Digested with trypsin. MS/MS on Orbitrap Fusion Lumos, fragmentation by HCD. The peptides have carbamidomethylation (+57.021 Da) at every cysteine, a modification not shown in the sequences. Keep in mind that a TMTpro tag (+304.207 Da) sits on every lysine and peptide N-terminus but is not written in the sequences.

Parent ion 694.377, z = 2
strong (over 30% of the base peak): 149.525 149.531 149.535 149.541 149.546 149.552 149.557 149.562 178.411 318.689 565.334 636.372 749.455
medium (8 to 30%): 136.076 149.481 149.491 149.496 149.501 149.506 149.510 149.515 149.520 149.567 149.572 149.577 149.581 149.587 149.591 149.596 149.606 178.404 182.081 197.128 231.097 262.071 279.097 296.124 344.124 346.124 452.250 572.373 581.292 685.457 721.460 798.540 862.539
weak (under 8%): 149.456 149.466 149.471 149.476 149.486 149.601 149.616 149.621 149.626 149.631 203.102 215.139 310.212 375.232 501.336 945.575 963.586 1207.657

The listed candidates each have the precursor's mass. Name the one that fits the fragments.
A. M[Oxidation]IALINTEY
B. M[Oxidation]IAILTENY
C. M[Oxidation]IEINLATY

B; M[Oxidation]IAILTENY. Matching the b and y ions to the spectrum gives 6 for A, 8 for B and 4 for C.

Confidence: 99%
Explained peaks: 136.076 -> immonium Y, 182.081 -> y1, 279.097 -> y2-NH3, 296.124 -> y2, 452.250 -> b1, 501.336 -> b2-CH4SO, 565.334 -> b2, 572.373 -> b3-CH4SO, 636.372 -> b3, 685.457 -> b4-CH4SO, 721.460 -> a4, 749.455 -> b4, 798.540 -> b5-CH4SO, 862.539 -> b5, 945.575 -> b6-H2O, 963.586 -> b6